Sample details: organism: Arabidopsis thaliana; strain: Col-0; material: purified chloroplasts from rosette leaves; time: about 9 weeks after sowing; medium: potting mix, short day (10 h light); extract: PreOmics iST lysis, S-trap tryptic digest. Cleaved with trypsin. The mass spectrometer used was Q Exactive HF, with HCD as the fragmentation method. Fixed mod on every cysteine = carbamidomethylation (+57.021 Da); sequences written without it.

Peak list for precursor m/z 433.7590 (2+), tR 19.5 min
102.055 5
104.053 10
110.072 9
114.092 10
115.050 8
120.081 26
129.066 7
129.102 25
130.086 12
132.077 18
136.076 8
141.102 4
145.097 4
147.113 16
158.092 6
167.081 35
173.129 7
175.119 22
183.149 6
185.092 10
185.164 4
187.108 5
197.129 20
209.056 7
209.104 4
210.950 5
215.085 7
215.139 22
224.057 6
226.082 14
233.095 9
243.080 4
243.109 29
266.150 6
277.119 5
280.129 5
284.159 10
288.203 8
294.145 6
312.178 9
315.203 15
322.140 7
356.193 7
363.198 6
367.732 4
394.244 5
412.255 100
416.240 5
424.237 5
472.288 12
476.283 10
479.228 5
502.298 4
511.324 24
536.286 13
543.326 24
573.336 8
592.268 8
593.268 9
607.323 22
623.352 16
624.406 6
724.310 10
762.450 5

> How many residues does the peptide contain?
It has 8 residues.

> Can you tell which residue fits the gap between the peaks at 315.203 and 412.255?
The gap equals 97.052 and corresponds to proline (P), which has a residue mass of 97.053.

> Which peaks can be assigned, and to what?
y1 +K: 147.113
y3 +PA: 315.203
y4 +P: 412.255
y5 +V: 511.324
y6 +I: 624.406
b2 +NQ: 243.109
b3 +I: 356.193
y1-H2O: 129.102
y1-NH3: 130.086
y4-H2O: 394.244
b2-NH3: 226.082
internal PPA: 266.150

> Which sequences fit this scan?
NQIVPPAK [confident]